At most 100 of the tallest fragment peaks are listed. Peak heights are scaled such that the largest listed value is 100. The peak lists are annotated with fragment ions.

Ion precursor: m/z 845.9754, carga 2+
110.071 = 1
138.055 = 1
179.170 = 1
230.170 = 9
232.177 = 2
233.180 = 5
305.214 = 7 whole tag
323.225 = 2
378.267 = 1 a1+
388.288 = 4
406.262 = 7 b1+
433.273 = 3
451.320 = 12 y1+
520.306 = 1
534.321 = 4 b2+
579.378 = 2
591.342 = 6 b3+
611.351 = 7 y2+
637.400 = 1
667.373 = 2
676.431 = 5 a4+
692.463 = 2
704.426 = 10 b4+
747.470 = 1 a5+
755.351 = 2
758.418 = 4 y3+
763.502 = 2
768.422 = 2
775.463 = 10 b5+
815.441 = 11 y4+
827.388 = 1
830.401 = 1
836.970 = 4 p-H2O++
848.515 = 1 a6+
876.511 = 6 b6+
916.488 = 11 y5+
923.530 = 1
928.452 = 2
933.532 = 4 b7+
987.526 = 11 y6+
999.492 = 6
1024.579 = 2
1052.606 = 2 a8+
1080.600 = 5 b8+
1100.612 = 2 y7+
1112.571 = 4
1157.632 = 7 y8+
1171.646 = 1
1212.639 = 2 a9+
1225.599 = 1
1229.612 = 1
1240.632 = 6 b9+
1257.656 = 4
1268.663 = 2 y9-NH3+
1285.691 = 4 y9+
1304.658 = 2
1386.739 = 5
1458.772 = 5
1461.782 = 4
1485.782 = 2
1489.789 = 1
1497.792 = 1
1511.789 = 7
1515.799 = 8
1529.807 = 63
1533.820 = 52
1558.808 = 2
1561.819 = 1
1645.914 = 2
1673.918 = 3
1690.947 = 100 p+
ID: (+304.21)-TQGLATGFC(+57.02)K(+304.21), 99%
Monoisotopic mass: 1689.9369 Da; Intensity explained: 53%; Source protein: Elongator complex protein 6 (Elp6, B2RYG8); Measured neutral mass: 1689.936 Da

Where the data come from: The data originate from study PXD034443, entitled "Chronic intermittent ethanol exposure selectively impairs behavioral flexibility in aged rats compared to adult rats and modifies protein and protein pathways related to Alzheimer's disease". The specimen is from Rattus norvegicus. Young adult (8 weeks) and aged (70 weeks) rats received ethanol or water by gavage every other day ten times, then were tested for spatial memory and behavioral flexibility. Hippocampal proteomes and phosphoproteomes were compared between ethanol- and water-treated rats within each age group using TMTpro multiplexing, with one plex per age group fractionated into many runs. The enzyme used for digestion was trypsin. Mass spectrometer: Q Exactive HF.